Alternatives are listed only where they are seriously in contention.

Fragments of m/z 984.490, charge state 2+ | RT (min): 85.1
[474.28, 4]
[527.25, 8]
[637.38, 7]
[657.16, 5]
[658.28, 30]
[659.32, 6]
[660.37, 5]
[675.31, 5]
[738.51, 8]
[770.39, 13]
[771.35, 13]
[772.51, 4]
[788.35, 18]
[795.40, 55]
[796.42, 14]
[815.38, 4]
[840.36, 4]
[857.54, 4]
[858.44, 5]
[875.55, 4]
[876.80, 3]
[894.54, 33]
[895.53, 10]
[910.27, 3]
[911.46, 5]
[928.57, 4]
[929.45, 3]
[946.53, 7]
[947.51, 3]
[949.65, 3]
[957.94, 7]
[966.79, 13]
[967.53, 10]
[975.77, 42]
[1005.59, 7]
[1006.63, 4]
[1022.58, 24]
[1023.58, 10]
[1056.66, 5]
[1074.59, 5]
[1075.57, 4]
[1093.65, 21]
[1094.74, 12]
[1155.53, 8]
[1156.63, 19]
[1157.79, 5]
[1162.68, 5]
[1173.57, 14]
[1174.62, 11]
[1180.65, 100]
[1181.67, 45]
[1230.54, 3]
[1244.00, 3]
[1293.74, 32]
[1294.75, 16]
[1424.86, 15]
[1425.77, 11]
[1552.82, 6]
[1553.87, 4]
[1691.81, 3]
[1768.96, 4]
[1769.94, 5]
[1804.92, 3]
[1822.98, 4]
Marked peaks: 474.28 = y4, 637.38 = y5, 738.51 = y6, 795.40 = y7, 894.54 = y8, 1022.58 = y9, 1093.65 = y10, 1180.65 = y11, 1293.74 = y12, 1424.86 = y13, 1552.82 = y14, 1768.96 = y16, 675.31 = b6, 788.35 = b7, 875.55 = b8, 946.53 = b9, 1074.59 = b10, 1173.57 = b11, 1230.54 = b12, 1005.59 = y9-NH3, 1162.68 = y11-H2O, 1822.98 = y17-NH3, 527.25 = b5-NH3, 657.16 = b6-H2O, 658.28 = b6-NH3, 770.39 = b7-H2O, 857.54 = b8-H2O, 858.44 = b8-NH3, 928.57 = b9-H2O, 1056.66 = b10-H2O, 1155.53 = b11-H2O, 1156.63 = b11-NH3, 1691.81 = b16-NH3, 1804.92 = b17-NH3, 975.77 = parent-H2O 2+, 659.32 = b6-NH3 isotope, 796.42 = y7 isotope, 895.53 = y8 isotope, 947.51 = b9 isotope, 1006.63 = y9-NH3 isotope, 1023.58 = y9 isotope, 1094.74 = y10 isotope, 1157.79 = b11-NH3 isotope, 1174.62 = b11 isotope, 1181.67 = y11 isotope, 1294.75 = y12 isotope, 1425.77 = y13 isotope, 1553.87 = y14 isotope, 1769.94 = y16 isotope
Peptide: QASEQMISAQVGTYDVIK (very strong, 99%)
Modified residues: none; Monoisotopic mass: 1966.9670 Da; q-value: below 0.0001; Protein match: Putative lipid kinase NWMN_0695 (NWMN_0695, A6QF35); Location: 117-134; Neutral mass: 1966.965 Da; Order not shown by the fragments: Q1-A2, S3-E4, D15-K18

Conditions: The sample was taken from Staphylococcus aureus subsp. aureus str. Newman. Recorded for this sample: strain: Newman; material: cells; medium: chemically defined medium without methionine; treatment: methionine addition after methionine deprivation; dose: 10 mM methionine; time: 240 min after methionine addition; method: Orbitrap Elite, label-free. The digestion used trypsin. The fragmentation method was CID. Expect fragment mass errors of up to 0.5 m/z.